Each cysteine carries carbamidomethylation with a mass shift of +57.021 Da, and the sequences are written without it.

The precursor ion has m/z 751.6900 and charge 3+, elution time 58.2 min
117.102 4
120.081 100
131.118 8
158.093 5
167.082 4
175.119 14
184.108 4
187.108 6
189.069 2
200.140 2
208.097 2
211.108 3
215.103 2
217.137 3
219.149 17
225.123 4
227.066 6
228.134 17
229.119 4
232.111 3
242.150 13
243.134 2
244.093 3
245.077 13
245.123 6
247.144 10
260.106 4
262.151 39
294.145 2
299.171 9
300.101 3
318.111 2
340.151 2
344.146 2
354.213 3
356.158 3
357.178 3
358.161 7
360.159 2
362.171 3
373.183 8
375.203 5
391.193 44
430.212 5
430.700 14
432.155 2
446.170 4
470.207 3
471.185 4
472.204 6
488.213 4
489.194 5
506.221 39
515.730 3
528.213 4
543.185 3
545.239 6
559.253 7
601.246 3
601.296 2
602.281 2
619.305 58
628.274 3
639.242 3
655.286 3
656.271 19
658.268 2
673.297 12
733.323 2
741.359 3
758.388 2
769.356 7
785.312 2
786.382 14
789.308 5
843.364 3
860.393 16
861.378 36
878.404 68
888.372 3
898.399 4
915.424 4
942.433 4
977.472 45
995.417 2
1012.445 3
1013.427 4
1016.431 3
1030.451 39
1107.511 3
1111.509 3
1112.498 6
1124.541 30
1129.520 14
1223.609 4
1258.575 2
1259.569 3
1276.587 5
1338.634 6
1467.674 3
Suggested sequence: LQGMENLEDVFVQMLDESR
Confidence: 0.99
Runners-up: none found
Formula: C95H153N25O34S2
Calculated mass: 2252.0453 Da
Precursor mass error: +1.3 ppm
Bonds covered: 16 of 18
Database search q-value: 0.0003
Precursor neutral mass: 2252.048 Da
Order taken from the database: L1-Q2, Q13-M14
Fragment assignments: 120.081 Imm-F; 878.404 y7; 619.305 y5; 977.472 y8; 391.193 y3; 262.151 y2; 1030.451 b9; 506.221 y4; 861.378 y7-NH3; 1124.541 y9; 656.271 b6-NH3; 219.149 int VF-CO; 228.134 int NL; 860.393 y7-H2O; 175.119 y1; 430.700 y7-H2O++; 786.382 b7; 1129.520 b10; 242.150 b2; 245.077 int ED; 673.297 b6; 247.144 int VF; 299.171 b3; 373.183 y3-H2O; 358.161 int LED; 769.356 b7-NH3; 559.253 b5; 1338.634 y11; 227.066 int ED-H2O; 245.123 y2-NH3; 1112.498 b10-NH3; 187.108 int DV-CO; 472.204 int NLED; 158.093 y1-NH3; 430.212 b4; 1276.587 b11; 375.203 int FVQ; 489.194 y4-NH3; 260.106 int QM; 446.170 int QGME; 915.424 b8; 1013.427 b9-NH3; 225.123 b2-NH3; 898.399 b8-NH3; 488.213 y4-H2O; 1223.609 y10; 229.119 int LD; 244.093 int EN; 1111.509 b10-H2O; 362.171 int DVF; 1467.674 y12; 357.178 int ENL; 1012.445 b9-H2O; 1107.511 y9-NH3; 232.111 int QM-CO; 1259.569 b11-NH3; 300.101 int GME-H2O; 655.286 b6-H2O; 340.151 int LED-H2O; 733.323 y6-NH3; 200.140 int NL-CO; 189.069 int GM; 360.159 int MLD; 758.388 a7; 1258.575 b11-H2O; 318.111 int GME; 602.281 y5-NH3; 432.155 int GMEN; 601.296 y5-H2O; 243.134 int LE; 344.146 int EDV; 215.103 int DV

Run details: The proteins had been digested by trypsin. What were the spectra measured on? Q Exactive.